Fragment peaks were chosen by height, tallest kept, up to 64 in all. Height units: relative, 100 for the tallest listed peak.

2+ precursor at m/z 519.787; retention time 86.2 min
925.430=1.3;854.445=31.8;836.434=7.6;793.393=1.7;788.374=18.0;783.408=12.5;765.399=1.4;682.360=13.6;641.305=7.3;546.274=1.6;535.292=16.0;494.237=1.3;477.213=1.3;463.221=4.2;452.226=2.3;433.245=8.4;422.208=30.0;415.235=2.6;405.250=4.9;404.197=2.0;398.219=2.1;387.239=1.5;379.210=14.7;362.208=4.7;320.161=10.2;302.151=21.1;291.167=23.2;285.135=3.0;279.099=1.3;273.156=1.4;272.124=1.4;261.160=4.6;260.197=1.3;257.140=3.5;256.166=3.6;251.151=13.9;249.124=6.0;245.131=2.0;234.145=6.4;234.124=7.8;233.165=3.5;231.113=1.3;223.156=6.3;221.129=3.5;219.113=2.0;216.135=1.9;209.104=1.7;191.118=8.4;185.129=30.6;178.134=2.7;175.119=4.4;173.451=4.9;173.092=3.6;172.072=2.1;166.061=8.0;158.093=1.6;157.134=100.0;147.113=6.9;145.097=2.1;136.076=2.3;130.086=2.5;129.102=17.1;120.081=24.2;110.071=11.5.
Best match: AIATFLMGSK, probability 0.99
Cleavages seen: 8 of 9; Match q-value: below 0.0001; From protein: 4-hydroxybutyrate coenzyme A transferase (cat, D5RAM8); Location: 267-276; Observed mass: 1037.559 Da; Order not fixed by the main ion series: A1-I2
Annotated peaks:
147.113	y1
234.145	y2
291.167	y3
422.208	y4
535.292	y5
682.360	y6
783.408	y7
854.445	y8
185.129	b2
256.166	b3
129.102	y1-H2O
130.086	y1-NH3
216.135	y2-H2O
273.156	y3-H2O
404.197	y4-H2O
765.399	y7-H2O
836.434	y8-H2O
157.134	a2
145.097	int. AT-CO
173.092	int. AT
221.129	int. TF-CO
231.113	int. TF-H2O
233.165	int. FL-CO
245.131	int. LM
249.124	int. TF
261.160	int. FL
302.151	int. ATF-H2O
320.161	int. ATF
362.208	int. TFL
433.245	int. IATF
120.081	imm. F

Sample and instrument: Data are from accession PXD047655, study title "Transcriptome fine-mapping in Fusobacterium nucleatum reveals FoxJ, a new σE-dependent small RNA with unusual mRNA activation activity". Derived from Fusobacterium nucleatum subsp. nucleatum ATCC 23726. Conditions of this sample: strain: ATCC 23726; material: cells; genome: NZ_CP028109.1. The proteins underwent trypsin digestion. The spectra come from Orbitrap Fusion, and fragmentation was by HCD.